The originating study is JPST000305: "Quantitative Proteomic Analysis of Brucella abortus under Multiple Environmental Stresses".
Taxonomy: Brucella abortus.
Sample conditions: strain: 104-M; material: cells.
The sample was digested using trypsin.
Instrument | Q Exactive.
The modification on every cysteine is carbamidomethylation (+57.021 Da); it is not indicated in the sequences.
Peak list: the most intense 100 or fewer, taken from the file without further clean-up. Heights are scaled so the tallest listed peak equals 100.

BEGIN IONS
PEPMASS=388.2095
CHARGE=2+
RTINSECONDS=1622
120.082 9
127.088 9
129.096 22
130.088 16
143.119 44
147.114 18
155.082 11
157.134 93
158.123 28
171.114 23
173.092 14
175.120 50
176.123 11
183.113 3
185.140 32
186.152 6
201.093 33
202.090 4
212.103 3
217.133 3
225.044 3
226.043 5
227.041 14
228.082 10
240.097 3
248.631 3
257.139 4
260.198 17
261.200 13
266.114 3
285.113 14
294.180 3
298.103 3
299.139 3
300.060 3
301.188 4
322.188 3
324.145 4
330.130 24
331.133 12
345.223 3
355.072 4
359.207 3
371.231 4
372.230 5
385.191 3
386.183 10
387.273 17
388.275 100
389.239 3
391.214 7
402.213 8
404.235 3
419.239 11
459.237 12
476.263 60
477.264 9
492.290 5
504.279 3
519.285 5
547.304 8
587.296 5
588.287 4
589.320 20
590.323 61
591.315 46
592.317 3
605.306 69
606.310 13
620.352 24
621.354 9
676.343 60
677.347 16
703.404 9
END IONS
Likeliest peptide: VAEGPFR
Match confidence: 0.99
Formula: C35H54N10O10 | Theoretical neutral mass: 774.4024 Da | Mass error: +2.6 ppm | Share of listed intensity explained: 34% | Backbone bonds with an ion: 6 of 6 | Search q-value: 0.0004 | Source protein: Large ribosomal subunit assembly factor BipA (bipA, Q578Z6) | Position in protein: 198-204 | Precursor neutral mass: 774.404 Da | Order not shown by the fragments: none
Identified fragments:
y1	175.120
y2	322.188
y3	419.239
y4	476.263
y5	605.306
y6	676.343
b2	171.114
y3-NH3	402.213
y4-NH3	459.237
y5-H2O	587.296
a2	143.119
immonium F	120.082
y1 isotope	176.123
y4 isotope	477.264
y5 isotope	606.310
y6 isotope	677.347